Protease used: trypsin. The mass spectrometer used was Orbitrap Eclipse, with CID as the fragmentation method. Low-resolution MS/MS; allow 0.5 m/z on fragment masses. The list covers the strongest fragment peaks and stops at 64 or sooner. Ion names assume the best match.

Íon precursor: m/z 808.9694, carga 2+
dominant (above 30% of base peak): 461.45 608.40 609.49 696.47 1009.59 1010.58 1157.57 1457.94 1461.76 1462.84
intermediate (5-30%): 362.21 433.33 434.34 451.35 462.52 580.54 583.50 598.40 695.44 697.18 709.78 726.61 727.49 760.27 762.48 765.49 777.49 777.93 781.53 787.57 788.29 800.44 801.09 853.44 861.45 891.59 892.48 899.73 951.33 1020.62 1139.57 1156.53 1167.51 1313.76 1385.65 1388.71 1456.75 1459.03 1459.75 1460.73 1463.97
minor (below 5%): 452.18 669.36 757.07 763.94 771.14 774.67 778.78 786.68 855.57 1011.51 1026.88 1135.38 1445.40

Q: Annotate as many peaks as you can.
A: 1009.59 [y6], 608.40 [b3], 461.45 [b2], 580.54 [a3 or y2-H2O], 451.35 [y1], 362.21 [b1], 433.33 [a2 or y1-H2O], 1156.53 [y7], 462.52 [b2 M+1], 726.61 [y3], 598.40 [y2], 891.59 [b6], 762.48 [b5], 1139.57 [y7-NH3], 452.18 [y1 M+1], 855.57 [y4]

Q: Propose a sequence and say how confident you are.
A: {"(tmtpro)-GVFPGEQFK(tmtpro)": "high, 99%"}

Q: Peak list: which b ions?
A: b1, b2, b3, b5 and b6.

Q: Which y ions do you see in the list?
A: y1, y2, y3, y4, y6 and y7.

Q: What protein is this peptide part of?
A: 1-acyl-sn-glycerol-3-phosphate acyltransferase gamma (Agpat3, Q9D517), residues 292 to 300.